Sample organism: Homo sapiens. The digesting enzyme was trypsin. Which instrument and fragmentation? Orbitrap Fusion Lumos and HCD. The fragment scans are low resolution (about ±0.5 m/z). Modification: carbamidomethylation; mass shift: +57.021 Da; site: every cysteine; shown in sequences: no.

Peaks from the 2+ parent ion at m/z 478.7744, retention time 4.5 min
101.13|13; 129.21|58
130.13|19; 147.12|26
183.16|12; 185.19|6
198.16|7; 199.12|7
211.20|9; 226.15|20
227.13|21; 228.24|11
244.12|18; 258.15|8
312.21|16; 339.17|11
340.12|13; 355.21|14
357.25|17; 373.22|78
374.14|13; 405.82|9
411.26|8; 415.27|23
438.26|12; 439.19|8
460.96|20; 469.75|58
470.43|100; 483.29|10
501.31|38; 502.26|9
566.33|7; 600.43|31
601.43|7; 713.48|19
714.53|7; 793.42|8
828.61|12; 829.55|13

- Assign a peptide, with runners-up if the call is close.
  QDIVKPEK, probability 99%

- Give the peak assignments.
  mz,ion
373.22,y3
129.21,y1-H2O
469.75,p-H2O 2+
501.31,y4
600.43,y5
147.12,y1
227.13,b2-NH3
226.15,b2-H2O
713.48,y6
244.12,b2
357.25,b3
355.21,y3-H2O
340.12,b3-NH3
101.13,a1
374.14,y3 isotope
438.26,b4-H2O
828.61,y7
339.17,b3-H2O
483.29,y4-H2O
502.26,y4 isotope
405.82,b7 2+ or y7-H2O 2+
258.15,y2-H2O
793.42,b7-NH3
566.33,b5-H2O
601.43,y5 isotope
714.53,y6 isotope